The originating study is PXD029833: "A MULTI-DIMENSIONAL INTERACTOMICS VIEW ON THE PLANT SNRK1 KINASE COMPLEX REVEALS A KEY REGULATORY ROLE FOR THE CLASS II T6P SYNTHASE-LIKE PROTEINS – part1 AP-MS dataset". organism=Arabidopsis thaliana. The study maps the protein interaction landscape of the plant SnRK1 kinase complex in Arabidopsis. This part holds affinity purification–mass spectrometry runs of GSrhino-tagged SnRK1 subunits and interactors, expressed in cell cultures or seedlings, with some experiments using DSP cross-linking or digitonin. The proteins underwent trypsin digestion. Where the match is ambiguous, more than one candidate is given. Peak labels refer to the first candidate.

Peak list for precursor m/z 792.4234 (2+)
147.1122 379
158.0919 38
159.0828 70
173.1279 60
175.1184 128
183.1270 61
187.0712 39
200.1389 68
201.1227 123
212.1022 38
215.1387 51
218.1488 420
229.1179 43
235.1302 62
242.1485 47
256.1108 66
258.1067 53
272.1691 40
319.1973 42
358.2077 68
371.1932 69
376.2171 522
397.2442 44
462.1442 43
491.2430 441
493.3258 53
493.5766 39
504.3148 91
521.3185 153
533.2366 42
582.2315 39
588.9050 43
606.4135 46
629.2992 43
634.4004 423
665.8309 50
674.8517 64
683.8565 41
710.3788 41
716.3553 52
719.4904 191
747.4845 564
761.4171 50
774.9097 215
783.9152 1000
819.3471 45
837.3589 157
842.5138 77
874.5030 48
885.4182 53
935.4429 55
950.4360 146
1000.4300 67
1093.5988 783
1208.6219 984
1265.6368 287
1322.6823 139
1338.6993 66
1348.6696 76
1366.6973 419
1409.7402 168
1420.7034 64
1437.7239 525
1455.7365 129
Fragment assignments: 147.11: y1 +K | 218.15: y2 +A | 319.20: y3 +T | 376.22: y4 +G | 491.24: y5 +D | 837.36: y9 | 950.44: y10 +I | 521.32: b5 | 634.40: b6 +I | 747.48: b7 +I | 1093.60: b11 | 1208.62: b12 +D | 1265.64: b13 +G | 1366.70: b14 +T | 683.86: b14++ | 1437.72: b15 +A | 200.14: y2-H2O | 201.12: y2-NH3 | 358.21: y4-H2O | 819.35: y9-H2O | 1409.74: y15-H2O | 874.50: b9-NH3 | 1348.67: b14-H2O | 674.85: b14-H2O++ | 1420.70: b15-NH3 | 493.33: a5 | 719.49: a7 | 1338.70: a14 | 783.92: prec-NH3++
Ranking:
#1 RGPPLIISGSDDGTAK: very strong
Elemental formula: C67H114N20O24
Intensity explained: 79%
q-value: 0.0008
Observed mass: 1582.832 Da
Order not fixed by the main ion series: R1-L5, S8-D11